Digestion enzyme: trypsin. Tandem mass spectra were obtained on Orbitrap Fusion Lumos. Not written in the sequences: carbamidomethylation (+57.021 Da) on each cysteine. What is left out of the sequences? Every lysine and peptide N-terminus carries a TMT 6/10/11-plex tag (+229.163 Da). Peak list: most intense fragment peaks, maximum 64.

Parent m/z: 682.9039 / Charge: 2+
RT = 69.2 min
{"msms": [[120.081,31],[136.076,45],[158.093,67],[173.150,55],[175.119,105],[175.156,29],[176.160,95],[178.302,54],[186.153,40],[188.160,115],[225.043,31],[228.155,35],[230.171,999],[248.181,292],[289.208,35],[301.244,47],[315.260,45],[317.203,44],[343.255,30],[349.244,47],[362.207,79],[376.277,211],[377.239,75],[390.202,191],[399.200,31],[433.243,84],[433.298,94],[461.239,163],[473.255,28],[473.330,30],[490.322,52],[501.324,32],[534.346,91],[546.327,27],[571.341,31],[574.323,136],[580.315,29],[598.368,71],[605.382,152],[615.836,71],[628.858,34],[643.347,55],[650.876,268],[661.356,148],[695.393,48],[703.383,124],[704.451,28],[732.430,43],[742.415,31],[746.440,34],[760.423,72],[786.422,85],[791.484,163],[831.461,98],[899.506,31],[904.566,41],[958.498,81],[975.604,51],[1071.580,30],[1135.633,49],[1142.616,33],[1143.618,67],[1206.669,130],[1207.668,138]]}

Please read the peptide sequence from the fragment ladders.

Neutral precursor mass: 1363.793 Da, from m/z 682.9039 at charge 2+.

The y ions, taken from the C-terminus, build up from water plus a proton (19.018):
y1 376.277: +357.259 = K(+229.16)
y2 433.298: +57.021 = G
y3 534.346: +101.048 = T
y4 605.382: +71.036 = A
y5 704.451: +99.069 = V
y6 791.484: +87.033 = S
y7 904.566: +113.082 = L/I
y8 975.604: +71.038 = A
Final y -> MH+: 389.20 = C(+57.02) with the terminal +229.16

Reading the b ions from the N-terminus, with a proton (1.007) as the start:
b1 390.202: +389.195 = C(+57.02) with the terminal +229.16
b2 461.239: +71.037 = A
b3 574.323: +113.084 = L/I
b4 661.356: +87.033 = S
b5 760.423: +99.067 = V
b6 831.461: +71.038 = A
From: last b ion; to: whole peptide (MH+ - H2O); difference: 515.33 = a stretch of undetermined residues

CAISVATGK matches; calculated mass 1363.790 Da. The masses do not tell L from I, so that choice is not read from the ladders.

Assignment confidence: confident, 99%
Identified fragments:
* 230.171 = cleaved tag
* 376.277 = y1
* 390.202 = b1
* 791.484 = y6
* 461.239 = b2
* 605.382 = y4
* 661.356 = b4
* 574.323 = b3
* 831.461 = b6
* 433.298 = y2
* 534.346 = y3
* 433.243 = a2
* 362.207 = a1
* 760.423 = b5
* 643.347 = b4-H2O
* 975.604 = y8
* 732.430 = a5
* 904.566 = y7
* 742.415 = b5-H2O
* 704.451 = y5
* 546.327 = a3